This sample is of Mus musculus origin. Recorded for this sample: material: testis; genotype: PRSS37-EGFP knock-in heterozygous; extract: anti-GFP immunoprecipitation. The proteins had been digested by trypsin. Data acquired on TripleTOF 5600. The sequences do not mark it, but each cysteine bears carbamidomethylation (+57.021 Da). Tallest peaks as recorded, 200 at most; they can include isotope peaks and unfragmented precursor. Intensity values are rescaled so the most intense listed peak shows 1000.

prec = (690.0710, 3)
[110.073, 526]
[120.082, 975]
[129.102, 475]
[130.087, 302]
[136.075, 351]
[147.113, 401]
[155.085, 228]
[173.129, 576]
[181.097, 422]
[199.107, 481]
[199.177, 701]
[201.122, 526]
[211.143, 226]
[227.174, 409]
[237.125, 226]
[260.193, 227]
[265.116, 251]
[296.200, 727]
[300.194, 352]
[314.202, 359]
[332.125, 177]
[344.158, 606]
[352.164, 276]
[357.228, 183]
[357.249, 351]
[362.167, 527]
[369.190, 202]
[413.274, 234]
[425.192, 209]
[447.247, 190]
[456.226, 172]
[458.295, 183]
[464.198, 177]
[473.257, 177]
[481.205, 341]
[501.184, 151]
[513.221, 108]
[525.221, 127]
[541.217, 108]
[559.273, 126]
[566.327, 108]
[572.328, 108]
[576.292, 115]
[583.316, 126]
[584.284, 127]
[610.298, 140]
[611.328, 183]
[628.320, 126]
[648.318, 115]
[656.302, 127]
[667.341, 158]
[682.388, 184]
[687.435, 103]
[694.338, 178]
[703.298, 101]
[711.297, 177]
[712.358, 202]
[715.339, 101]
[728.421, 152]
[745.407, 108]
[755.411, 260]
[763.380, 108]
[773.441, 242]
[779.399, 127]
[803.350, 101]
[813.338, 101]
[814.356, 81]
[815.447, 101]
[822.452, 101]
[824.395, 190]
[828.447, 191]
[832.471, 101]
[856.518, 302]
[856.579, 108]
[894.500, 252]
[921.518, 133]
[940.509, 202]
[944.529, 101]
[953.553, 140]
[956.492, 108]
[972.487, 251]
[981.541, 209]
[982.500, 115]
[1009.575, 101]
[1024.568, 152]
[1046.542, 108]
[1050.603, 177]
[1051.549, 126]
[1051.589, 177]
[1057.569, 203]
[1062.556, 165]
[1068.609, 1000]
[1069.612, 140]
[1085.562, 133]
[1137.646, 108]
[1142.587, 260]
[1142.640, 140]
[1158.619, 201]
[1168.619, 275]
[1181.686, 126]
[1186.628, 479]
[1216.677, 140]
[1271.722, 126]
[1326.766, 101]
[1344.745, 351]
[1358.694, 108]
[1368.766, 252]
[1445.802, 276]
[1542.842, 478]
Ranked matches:
#1 LLSLVPTYIPDREITPLK (99%)
PTMs: none; Theoretical neutral mass: 2067.1980 Da; Precursor mass error: -3.3 ppm; Cleavages seen: 13 of 17; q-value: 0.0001; Protein match: Unconventional myosin-VIIa (Myo7a, P97479); Location: 1409-1426; Residues whose order the peaks leave open: L4-V5, P10-D11, E13-I14
Assigned peaks: y1-H2O at 129.10, y1-NH3 at 130.09, Y immonium at 136.08, y1 at 147.11, a2 at 199.18, b2 at 227.17, y2 at 260.19, b3-H2O at 296.20, b3 at 314.20, PTY-H2O internal at 344.16, y3 at 357.25, PTY internal at 362.17, LSLV internal at 413.27, y4 at 458.30, PDREIT internal at 712.36, y7 at 856.52, y16++ at 921.52, y8-H2O at 953.55, y9-H2O at 1050.60, y9-NH3 at 1051.59, y9 at 1068.61, y9 M+1 at 1069.61, y10 at 1181.69, y11 at 1344.75, b12 at 1368.77, y12 at 1445.80, y13 at 1542.84